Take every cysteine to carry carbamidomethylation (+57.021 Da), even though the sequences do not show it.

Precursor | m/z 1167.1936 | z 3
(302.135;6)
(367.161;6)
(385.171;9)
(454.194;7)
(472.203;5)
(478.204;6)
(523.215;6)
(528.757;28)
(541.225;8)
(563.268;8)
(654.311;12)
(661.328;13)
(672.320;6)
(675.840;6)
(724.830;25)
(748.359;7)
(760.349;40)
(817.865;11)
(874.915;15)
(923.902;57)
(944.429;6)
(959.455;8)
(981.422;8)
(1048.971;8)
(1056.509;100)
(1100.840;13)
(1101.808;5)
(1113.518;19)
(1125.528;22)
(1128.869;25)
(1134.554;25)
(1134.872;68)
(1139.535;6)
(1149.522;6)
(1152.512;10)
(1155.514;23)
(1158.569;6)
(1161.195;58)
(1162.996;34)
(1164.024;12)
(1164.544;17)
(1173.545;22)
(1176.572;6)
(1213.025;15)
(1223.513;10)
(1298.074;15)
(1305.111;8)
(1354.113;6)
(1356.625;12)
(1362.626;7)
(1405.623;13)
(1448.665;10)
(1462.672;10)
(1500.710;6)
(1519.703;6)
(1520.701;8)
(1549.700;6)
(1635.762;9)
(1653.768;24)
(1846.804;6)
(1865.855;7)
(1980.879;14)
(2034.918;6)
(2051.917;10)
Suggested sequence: EATTSSLSQGLTPHQDPDDAPKS(+79.97)PPNSPNSSTR - 90%
PTMs: phosphorylation on S23; Formula: C140H224N43O60P; Monoisotopic mass: 3498.5536 Da; Backbone bonds with an ion: 15 of 32; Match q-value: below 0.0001; Protein: Protein LIKE COV 2 (LCV2, Q9C8C1); Position in protein: 6-38; Organism: Arabidopsis thaliana
Interpreted peaks:
302.135 b3
385.171 b4-H2O
472.203 b5-H2O
478.204 internal PHQD
528.757 y10++
563.268 y11-H3PO4++
661.328 y6
672.320 b7-H2O
675.840 y13-H3PO4++
724.830 y13++
748.359 y7
760.349 y14++
817.865 y15++
874.915 y17-H3PO4++
923.902 y17++
944.429 b10-H2O
959.455 y9
981.422 y18++
1056.509 y10
1113.518 y21-H3PO4++
1125.528 y11-H3PO4
1158.569 b12-H2O
1161.195 parent-H2O+++
1173.545 b23-H3PO4++
1176.572 b12
1213.025 y22++
1223.513 y11
1298.074 y24++
1356.625 y26-H3PO4++
1405.623 y26++
1448.665 y13
1519.703 y14
1520.701 y14 iso1
1635.762 b16-H2O
1653.768 b16
1846.804 y17
1865.855 b18
1980.879 b19
2051.917 b20

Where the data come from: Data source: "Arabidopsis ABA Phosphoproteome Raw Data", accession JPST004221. Material from Arabidopsis thaliana was analysed. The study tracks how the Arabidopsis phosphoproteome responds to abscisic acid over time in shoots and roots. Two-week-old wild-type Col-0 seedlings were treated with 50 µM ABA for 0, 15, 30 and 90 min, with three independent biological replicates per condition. The sample: strain: Col-0; genotype: wild type; material: root; treatment: abscisic acid (ABA); dose: 50 µM; time: 0 min; extract: phosphopeptide enrichment (HAMMOC). The proteins had been digested by trypsin. Instrument: Q Exactive (fragmentation by HCD).